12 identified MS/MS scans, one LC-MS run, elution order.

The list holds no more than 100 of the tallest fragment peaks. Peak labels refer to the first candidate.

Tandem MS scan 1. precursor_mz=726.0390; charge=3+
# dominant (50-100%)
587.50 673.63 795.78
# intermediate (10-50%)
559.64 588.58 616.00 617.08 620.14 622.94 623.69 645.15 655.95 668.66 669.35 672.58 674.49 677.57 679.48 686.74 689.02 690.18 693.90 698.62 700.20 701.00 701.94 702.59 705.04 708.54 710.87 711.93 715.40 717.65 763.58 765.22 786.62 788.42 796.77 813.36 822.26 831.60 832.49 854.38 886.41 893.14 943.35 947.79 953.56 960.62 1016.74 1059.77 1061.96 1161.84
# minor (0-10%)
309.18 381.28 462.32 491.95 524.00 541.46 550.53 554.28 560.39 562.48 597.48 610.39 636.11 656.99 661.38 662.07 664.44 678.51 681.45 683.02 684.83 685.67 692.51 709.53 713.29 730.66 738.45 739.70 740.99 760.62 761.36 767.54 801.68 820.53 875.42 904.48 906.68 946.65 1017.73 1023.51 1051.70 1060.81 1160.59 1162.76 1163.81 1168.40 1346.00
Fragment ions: {"y5": 587.50, "y6 +D": 702.59, "y8 +DE": 946.65, "y9 +L": 1059.77, "y10 +T": 1160.59, "y11²⁺ +K": 645.15, "y14²⁺ +STG": 767.54, "b7": 730.66, "b10 +TGK": 1016.74, "b11²⁺ +T": 559.64, "b12²⁺ +L": 616.00, "b15²⁺ +DED": 795.78, "b13-H2O²⁺ or y12-H2O²⁺": 664.44, "y12²⁺ or b13²⁺": 673.63, "y7 or b8": 831.60, "y5+i": 588.58, "b10+i": 1017.73, "y9+i": 1060.81}
Best candidate: GTRLQSSTGKTLDEDPMLAR
How sure: very high, 99%
Other contenders: none close
Error: -0.1 ppm
Bond coverage: 8 of 19
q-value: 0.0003
Protein match: AAA family ATPase (FQA18_00705, A0A558GFI9)

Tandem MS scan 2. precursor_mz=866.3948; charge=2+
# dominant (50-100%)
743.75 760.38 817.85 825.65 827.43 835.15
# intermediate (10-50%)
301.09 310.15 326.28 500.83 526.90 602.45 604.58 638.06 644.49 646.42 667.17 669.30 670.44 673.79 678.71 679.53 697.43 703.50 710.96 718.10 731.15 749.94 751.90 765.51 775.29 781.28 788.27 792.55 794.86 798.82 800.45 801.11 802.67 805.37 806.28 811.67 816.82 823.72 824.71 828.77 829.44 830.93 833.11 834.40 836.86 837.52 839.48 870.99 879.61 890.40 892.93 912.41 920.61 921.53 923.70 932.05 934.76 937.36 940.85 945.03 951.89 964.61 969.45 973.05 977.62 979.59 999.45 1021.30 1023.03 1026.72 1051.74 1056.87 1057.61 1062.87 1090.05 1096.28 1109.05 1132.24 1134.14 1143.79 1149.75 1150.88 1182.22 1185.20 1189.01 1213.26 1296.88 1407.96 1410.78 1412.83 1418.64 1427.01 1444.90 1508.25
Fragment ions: {"y6": 792.55, "b3 +HST": 326.28, "b12": 1410.78}
Best candidate: HSTEQIDELLEDM[Oxidation]R
How sure: high, 90%
Other contenders: none close
Error: -1.8 ppm
Bond coverage: 3 of 13
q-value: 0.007
Protein match: Large ribosomal subunit protein uL30 (rpl30, A0A8T5CUY6)

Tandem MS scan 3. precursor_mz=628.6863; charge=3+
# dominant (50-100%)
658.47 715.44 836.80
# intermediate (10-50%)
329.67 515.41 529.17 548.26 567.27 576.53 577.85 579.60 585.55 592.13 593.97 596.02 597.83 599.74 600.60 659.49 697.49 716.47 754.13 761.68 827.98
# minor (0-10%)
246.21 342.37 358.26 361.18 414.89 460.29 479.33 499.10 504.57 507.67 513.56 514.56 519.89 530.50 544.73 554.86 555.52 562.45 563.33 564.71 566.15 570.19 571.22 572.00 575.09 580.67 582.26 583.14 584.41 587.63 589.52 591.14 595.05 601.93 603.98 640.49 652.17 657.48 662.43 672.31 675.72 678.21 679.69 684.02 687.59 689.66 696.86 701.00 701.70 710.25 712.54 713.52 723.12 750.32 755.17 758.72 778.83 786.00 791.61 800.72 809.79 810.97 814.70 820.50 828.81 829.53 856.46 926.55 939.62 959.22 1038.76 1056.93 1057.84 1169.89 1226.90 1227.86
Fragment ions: {"y2 +AR": 246.21, "y3 +D": 361.18, "y4 +V": 460.29, "y6 +PT": 658.47, "y6²⁺": 329.67, "y7 +G": 715.44, "y16²⁺": 836.80, "y17³⁺ +L": 596.02, "b7": 713.52, "b11²⁺": 585.55, "b12 +G": 1226.90, "y7-H2O": 697.49, "b10-H2O²⁺": 519.89, "b11-H2O²⁺": 576.53, "b10²⁺ or y15³⁺": 529.17, "y6+i": 659.49, "y7+i": 716.47, "b12+i": 1227.86}
Best candidate: VLSEGKVELTLGPTVDAR
How sure: very high, 99%
Other contenders: none close
Error: +0.4 ppm
Bond coverage: 8 of 17
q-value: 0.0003
Protein match: Uncharacterized protein (JK351_07510, A0A8T5CNF1)

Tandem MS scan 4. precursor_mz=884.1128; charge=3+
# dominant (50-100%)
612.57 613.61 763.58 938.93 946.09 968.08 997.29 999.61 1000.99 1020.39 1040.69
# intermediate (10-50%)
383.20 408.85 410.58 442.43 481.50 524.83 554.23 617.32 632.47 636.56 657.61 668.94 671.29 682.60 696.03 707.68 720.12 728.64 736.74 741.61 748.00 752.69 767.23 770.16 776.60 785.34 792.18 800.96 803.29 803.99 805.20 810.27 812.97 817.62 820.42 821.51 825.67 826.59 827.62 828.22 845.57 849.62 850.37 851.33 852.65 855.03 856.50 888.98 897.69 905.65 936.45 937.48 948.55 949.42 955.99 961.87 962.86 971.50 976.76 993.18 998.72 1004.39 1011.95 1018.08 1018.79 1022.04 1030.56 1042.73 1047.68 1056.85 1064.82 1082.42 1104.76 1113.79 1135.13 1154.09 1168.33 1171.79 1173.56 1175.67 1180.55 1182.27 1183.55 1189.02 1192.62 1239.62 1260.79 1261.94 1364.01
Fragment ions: {"y5": 612.57, "y6 +E": 741.61, "y8 +EQ": 998.72, "y9 +D": 1113.79, "y10 +F": 1260.79, "b6": 763.58, "b8 +VV": 961.87, "b8²⁺": 481.50, "b9 +G": 1018.79, "b18²⁺": 1020.39, "b21²⁺ +PNI": 1182.27, "y15²⁺ or b7-NH3": 845.57, "b8+i": 962.86}
Best candidate: HLQRVEVVGDAGEFDEQEPNILR
How sure: high, 90%
Other contenders: none close
Error: +0.7 ppm
Bond coverage: 9 of 22
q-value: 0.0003
Protein match: DNA-directed RNA polymerase subunit Rpo3 (rpo3, A0A558G974)

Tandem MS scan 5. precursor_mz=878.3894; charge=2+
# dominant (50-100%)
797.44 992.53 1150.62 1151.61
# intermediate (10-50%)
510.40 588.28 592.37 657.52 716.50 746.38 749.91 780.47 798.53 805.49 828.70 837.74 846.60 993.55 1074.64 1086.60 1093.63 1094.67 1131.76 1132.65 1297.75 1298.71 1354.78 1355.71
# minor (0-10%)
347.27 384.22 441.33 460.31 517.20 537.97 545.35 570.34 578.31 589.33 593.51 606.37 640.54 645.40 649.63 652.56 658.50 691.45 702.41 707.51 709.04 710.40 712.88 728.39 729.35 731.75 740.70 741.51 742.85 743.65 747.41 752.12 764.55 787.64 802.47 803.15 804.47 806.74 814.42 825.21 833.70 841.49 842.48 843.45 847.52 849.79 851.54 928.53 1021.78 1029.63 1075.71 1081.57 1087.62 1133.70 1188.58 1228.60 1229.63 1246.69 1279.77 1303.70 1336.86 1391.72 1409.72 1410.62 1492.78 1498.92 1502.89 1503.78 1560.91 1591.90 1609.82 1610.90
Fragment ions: {"y3 +TVK": 347.27, "y4 +Y": 510.40, "y5 +F": 657.52, "y6 +M[Oxidation]": 804.47, "y8 +MG": 992.53, "y9 +T": 1093.63, "y10 +G": 1150.62, "y11 +F": 1297.75, "y12 +G": 1354.78, "y14 +GS": 1498.92, "y14²⁺": 749.91, "y15²⁺ +E": 814.42, "b7": 606.37, "b9 +GT": 764.55, "b13": 1246.69, "b14 +Y": 1409.72, "y10-H2O": 1132.65, "y11-H2O": 1279.77, "b5-H2O": 384.22, "b6-H2O": 441.33, "b7-H2O": 588.28, "b8-H2O": 645.40, "b9-H2O": 746.38, "b12-H2O": 1081.57, "b13-H2O": 1228.60, "b14-H2O": 1391.72, "b15-H2O": 1492.78, "a7": 578.31, "y5+i": 658.50, "b9-H2O+i": 747.41, "y8+i": 993.55, "y9+i": 1094.67, "y10+i": 1151.61, "b13-H2O+i": 1229.63, "y11+i": 1298.71, "y12+i": 1355.71, "b14+i": 1410.62}
Best candidate: AGEGSGFGTMGM[Oxidation]FYTVK
How sure: high, 85%
Other contenders: AGEGSGFGTM[Oxidation]GMFYTVK [very low, 10%]
These differ only in where the modification sits.
Error: -0.1 ppm
Bond coverage: 11 of 16
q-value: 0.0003
Protein match: Heme-binding protein (JK351_12795, A0A8T5CGM3)

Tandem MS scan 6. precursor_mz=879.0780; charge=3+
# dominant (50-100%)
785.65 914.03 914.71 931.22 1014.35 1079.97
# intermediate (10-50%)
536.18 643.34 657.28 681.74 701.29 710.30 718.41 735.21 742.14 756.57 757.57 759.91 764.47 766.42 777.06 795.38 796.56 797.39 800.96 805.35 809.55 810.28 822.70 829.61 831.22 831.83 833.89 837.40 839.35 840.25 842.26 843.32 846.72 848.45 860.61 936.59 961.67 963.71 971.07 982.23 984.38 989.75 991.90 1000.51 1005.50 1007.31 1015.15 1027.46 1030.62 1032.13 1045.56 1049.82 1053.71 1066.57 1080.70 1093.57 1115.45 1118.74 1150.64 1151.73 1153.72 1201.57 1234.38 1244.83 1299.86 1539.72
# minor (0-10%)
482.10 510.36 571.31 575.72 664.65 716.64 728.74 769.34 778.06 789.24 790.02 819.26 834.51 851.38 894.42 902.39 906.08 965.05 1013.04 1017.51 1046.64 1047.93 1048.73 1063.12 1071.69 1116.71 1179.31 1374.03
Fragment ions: {"y7": 805.35, "y13²⁺": 742.14, "y14²⁺ +S": 785.65, "y15²⁺ +L": 842.26, "y17²⁺ +GS": 914.03, "y19²⁺ +SL": 1014.35, "y20²⁺ +M": 1079.97, "y21²⁺ +A": 1115.45, "y22²⁺ +A": 1150.64, "y24²⁺ +ST": 1244.83, "b8": 809.55, "b11 +GSL": 1066.57, "y8-NH3": 902.39, "b9-H2O": 848.45, "b15-H2O²⁺": 716.64}
Best candidate: FSTAAMSLGSLSPEAHENNSIAMNR
How sure: very high, 99%
Other contenders: none close
Error: -1.7 ppm
Bond coverage: 10 of 24
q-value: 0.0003
Protein match: Glutamate synthase large subunit (gltB, A0A8T5D2V0)

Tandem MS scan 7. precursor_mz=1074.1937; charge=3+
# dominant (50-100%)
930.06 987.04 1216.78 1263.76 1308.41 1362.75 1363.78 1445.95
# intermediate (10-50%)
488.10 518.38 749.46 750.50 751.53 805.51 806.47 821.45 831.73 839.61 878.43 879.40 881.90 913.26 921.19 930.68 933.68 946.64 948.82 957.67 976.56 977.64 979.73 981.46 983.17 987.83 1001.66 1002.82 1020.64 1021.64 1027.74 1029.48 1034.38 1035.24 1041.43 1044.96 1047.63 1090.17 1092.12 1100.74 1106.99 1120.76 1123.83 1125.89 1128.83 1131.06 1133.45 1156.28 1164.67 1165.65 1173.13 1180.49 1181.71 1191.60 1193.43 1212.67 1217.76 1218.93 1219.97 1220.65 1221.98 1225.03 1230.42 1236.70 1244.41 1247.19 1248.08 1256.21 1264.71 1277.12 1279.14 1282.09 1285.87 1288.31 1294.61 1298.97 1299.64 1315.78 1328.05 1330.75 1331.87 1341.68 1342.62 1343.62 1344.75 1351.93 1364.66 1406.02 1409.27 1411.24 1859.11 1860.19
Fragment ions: {"y4": 518.38, "y7 +SAE": 805.51, "y8 +Q": 933.68, "y9 +S": 1020.64, "y11 +PV": 1216.78, "y12 +N": 1330.75, "y13 +D": 1445.95, "y16²⁺ +TSK": 881.90, "y17 +P": 1859.11, "y17²⁺": 930.06, "y18²⁺ +V": 979.73, "y19²⁺ +V": 1029.48, "y27³⁺": 987.04, "b6": 750.50, "b10": 1164.67, "b11 +V": 1263.76, "b12 +V": 1362.75, "b20-H2O²⁺": 1092.12, "y7+i": 806.47, "y9+i": 1021.64, "b10+i": 1165.65, "y11+i": 1217.76, "b11+i": 1264.71, "y12+i": 1331.87, "b12+i": 1363.78, "y17+i": 1860.19}
Best candidate: FDDRTDEVSVVVPTSKDNPVSQSAEPVFR
How sure: high, 90%
Other contenders: none close
Error: -2.8 ppm
Bond coverage: 13 of 28
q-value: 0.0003
Protein match: NADH-quinone oxidoreductase subunit C/D (nuoCD, D4GVF7)

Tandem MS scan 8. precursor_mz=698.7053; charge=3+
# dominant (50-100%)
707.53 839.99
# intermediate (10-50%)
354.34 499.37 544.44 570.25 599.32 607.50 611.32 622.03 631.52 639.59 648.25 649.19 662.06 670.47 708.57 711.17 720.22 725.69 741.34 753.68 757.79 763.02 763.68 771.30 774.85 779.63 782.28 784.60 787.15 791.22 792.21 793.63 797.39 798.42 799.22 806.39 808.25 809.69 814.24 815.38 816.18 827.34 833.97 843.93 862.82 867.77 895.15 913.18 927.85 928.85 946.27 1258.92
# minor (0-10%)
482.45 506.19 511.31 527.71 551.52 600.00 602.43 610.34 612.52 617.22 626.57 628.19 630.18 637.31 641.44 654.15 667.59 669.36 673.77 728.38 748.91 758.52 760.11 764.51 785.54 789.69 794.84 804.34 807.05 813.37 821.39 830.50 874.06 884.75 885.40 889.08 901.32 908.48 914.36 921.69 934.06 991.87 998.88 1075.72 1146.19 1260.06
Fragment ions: {"y5": 499.37, "y6 +A": 570.25, "b7": 611.32, "b14²⁺": 662.06, "b16²⁺ +AM": 763.02, "b19²⁺ or y17²⁺": 862.82}
Best candidate: AAAGVKIAAPDLEDAMAGAPVR
How sure: high, 90%
Other contenders: none close
Error: +0.1 ppm
Bond coverage: 4 of 21
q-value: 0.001
Protein match: Probable translation initiation factor IF-2 (infB, A0A8T5C3N7)

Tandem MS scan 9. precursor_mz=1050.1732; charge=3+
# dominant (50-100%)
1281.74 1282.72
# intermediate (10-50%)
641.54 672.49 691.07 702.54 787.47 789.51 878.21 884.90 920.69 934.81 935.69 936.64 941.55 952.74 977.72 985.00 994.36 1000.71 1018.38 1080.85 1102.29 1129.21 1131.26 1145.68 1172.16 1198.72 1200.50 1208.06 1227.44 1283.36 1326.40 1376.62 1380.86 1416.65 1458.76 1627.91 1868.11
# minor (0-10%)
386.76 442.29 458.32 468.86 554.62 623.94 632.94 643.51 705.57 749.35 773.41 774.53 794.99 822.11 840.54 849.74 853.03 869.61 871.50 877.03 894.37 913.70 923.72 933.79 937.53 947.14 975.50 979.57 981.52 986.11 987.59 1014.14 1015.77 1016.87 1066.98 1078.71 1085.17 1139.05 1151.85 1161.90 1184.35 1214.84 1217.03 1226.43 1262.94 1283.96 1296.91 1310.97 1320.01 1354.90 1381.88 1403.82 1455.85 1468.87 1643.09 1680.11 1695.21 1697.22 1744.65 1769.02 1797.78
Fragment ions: {"y8": 702.54, "y9 +S": 789.51, "y10 +F": 936.64, "y10²⁺": 468.86, "y13 +PFT": 1281.74, "y14 +V": 1380.86, "y14²⁺": 691.07, "b4": 458.32, "b8": 979.57, "b9 +V": 1078.71, "b15": 1769.02, "b15²⁺": 884.90, "b16 +V": 1868.11, "b16²⁺": 934.81, "b26²⁺": 1403.82, "y13²⁺ or a6": 641.54, "y10+i": 937.53, "y13+i": 1282.72, "y14+i": 1381.88}
Best candidate: SLEKNPM[Oxidation]YVYNVGQEVPFTFSGSSAGAPR
How sure: high, 90%
Other contenders: none close
Error: +0.2 ppm
Bond coverage: 9 of 28
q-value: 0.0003

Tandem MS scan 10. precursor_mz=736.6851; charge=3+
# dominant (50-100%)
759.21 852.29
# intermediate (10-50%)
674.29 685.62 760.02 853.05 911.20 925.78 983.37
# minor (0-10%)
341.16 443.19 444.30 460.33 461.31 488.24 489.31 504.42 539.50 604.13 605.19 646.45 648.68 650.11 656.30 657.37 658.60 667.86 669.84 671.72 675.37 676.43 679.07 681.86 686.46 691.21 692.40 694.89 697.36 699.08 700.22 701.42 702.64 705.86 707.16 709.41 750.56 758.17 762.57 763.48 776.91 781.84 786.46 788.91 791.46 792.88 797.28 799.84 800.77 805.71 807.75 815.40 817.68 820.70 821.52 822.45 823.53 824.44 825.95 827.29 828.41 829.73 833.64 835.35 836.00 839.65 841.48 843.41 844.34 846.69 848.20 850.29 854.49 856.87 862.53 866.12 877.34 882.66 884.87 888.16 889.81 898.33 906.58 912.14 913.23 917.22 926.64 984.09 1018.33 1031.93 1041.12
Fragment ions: {"y11²⁺": 539.50, "y12²⁺ +E": 604.13, "y13²⁺ +Y": 685.62, "y14²⁺ +F": 759.21, "y15²⁺ +W": 852.29, "y16²⁺ +F": 925.78, "y17²⁺ +D": 983.37, "b4-H2O": 488.24, "b5-H2O": 674.29, "b4-H2O+i": 489.31, "b5-H2O+i": 675.37}
Best candidate: ENDFWFYEGAAQFVTGKKA
How sure: very high, 99%
Other contenders: none close
Error: +0.5 ppm
Bond coverage: 7 of 18
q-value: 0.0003
Protein match: Uncharacterized protein (JK351_05140, A0A8T5CY16)

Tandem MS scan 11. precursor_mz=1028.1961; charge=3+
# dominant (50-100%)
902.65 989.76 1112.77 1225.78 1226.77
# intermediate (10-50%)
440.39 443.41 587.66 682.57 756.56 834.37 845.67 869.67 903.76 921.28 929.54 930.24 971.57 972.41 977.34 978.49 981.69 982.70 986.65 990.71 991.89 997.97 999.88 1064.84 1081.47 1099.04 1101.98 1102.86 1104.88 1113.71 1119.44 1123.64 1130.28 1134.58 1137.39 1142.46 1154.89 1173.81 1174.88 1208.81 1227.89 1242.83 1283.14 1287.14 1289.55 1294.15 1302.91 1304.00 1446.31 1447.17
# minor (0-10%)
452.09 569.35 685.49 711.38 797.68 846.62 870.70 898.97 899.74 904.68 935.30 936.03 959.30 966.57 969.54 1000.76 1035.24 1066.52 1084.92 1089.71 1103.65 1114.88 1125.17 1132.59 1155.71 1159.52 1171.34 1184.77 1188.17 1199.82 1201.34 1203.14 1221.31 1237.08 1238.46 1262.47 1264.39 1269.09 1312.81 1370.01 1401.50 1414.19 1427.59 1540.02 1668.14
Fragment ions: {"y3 +KHR": 440.39, "y5 +LE": 682.57, "y6 +Y": 845.67, "y7 +G": 902.65, "y7²⁺": 452.09, "y8 +S": 989.76, "y9 +L": 1102.86, "y10 +A": 1173.81, "y10²⁺": 587.66, "y11 +E": 1302.91, "b9": 1112.77, "b10 +I": 1225.78, "b21²⁺": 1201.34, "b10-NH3": 1208.81, "y6+i": 846.62, "y7+i": 903.76, "y8+i": 990.71, "b9+i": 1113.71, "y10+i": 1174.88, "b10+i": 1226.77, "y11+i": 1304.00}
Best candidate: ILEQELRDDIPTDELEALSGYLEKHR
How sure: very high, 99%
Other contenders: none close
Error: +1.5 ppm
Bond coverage: 10 of 25
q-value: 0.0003
Protein match: Probable translation initiation factor IF-2 (infB, A0A8T5C3N7)

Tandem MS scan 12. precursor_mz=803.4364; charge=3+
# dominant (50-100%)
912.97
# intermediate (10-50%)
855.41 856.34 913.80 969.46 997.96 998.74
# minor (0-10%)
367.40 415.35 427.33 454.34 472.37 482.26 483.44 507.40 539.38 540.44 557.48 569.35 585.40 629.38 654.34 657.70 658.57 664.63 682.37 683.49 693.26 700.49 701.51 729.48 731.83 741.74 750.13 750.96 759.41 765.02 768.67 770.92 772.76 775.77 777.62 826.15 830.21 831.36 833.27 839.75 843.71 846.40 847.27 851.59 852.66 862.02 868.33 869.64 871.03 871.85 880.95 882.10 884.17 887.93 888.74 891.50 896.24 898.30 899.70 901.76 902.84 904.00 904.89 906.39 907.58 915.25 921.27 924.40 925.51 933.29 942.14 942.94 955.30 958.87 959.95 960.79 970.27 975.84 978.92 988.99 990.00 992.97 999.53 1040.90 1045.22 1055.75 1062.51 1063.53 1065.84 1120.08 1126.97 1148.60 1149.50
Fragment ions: {"y16²⁺": 750.13, "y18²⁺ +LP": 855.41, "y19²⁺ +D": 912.97, "y20²⁺ +I": 969.46, "y21²⁺ +G": 997.96, "b6": 585.40}
Best candidate: IGDEGIDLPNAGLAIVASGLGGSRR
How sure: high, 90%
Other contenders: none close
Error: +2.3 ppm
Bond coverage: 5 of 24
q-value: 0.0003
Protein match: Putative DNA 3'-5' helicase Rad25 (rad25, A0A6C0UW51)

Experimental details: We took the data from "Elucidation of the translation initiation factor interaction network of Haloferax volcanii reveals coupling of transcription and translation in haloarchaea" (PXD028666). Origin (species): Haloferax volcanii. The sample: material: cytoplasmic extract, nickel affinity eluate; extract: His6-tag co-affinity isolation, tryptic digest. Proteolysis was carried out with trypsin. For these measurements the instrument was LTQ Orbitrap Velos and fragmentation was done by CID. Fragment masses are of low resolution, good to about 0.5 m/z.